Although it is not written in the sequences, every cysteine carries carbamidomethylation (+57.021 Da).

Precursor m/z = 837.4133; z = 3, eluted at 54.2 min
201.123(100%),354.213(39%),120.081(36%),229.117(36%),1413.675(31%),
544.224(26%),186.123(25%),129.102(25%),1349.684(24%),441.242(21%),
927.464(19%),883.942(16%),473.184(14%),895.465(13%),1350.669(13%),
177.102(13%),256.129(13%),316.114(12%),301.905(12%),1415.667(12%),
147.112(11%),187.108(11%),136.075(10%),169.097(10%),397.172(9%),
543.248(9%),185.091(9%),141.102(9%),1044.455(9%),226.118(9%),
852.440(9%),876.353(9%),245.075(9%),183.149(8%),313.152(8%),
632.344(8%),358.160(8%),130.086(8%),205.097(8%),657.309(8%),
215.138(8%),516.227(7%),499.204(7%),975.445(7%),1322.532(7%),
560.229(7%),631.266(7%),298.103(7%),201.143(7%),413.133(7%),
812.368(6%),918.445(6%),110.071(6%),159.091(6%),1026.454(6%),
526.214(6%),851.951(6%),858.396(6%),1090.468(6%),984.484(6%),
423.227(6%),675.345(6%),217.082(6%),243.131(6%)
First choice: DIEDALSPAGKPLLDVWM(+15.99)SHGDK [weak, 50%]; alternatively DIEDAISPAGKPLLDVWM(+15.99)SHGDK [weak, 50%]
Precursor neutral mass: 2509.218 Da
Labelled peaks under the best match:
147.11 → y1+
543.25 → y5+
876.35 → y7+
975.45 → y8+
1090.47 → y9+
1413.68 → y12+
883.94 → y16++
927.46 → y17++
229.12 → b2+
358.16 → b3+
473.18 → b4+
544.22 → b5+
657.31 → b6+
984.48 → b18++
129.10 → y1-H2O+
130.09 → y1-NH3+
812.37 → y7-CH4SO+
1026.45 → y9-CH4SO+
1349.68 → y12-CH4SO+
851.95 → y16-CH4SO++
895.47 → y17-CH4SO++
918.45 → y17-H2O++
526.21 → b5-H2O+
201.12 → a2+
516.23 → a5+
141.10 → internal-PA-CO
169.10 → internal-PA
185.09 → internal-SP
186.12 → internal-GK
215.14 → internal-IE-CO
217.08 → internal-ED-CO
226.12 → internal-PAG
243.13 → internal-IE
245.08 → internal-ED
256.13 → internal-SPA
298.10 → internal-EDA-H2O
316.11 → internal-EDA
354.21 → internal-PAGK
110.07 → imm. H
159.09 → imm. W

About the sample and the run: Digestion protease: trypsin. The peptide ions were fragmented by HCD; the mass spectrometer was Q Exactive.